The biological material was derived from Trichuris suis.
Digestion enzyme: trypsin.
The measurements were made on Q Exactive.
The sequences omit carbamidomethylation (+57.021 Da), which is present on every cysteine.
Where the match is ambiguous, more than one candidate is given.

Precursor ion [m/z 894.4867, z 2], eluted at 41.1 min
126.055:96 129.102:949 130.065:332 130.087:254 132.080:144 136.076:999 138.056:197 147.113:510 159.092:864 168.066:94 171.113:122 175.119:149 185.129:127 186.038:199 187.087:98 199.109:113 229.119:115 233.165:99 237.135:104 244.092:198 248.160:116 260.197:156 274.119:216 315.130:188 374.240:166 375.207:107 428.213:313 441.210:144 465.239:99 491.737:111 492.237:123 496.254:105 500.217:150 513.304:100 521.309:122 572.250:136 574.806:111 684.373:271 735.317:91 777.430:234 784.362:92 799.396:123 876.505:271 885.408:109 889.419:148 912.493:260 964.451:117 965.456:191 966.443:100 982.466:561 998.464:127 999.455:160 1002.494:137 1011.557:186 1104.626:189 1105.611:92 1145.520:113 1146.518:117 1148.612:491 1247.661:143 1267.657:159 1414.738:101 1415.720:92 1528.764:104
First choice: IAQDLVHVLDYFNIK
Reliability: almost certain
Modifications: none
Formula: C84H130N20O23
Precursor error: -1.6 ppm
Protein match: Innexin (inx, A0A085MJL4)
Protein's organism: Trichuris suis
Observed mass: 1786.959 Da
Order taken from the database: I1-A2, Q3-D4
Explained peaks:
147.11 → y1
260.20 → y2
374.24 → y3
521.31 → y4
684.37 → y5
799.40 → y6
912.49 → y7
1011.56 → y8
1148.61 → y9
574.81 → y9++
1247.66 → y10
185.13 → b2
428.21 → b4
777.43 → b7
876.51 → b8
1104.63 → b10
1267.66 → b11
1414.74 → b12
1528.76 → b13
129.10 → y1-H2O
130.09 → y1-NH3
229.12 → internal DL
237.14 → internal VH
244.09 → internal QD
315.13 → internal AQD
136.08 → Y immonium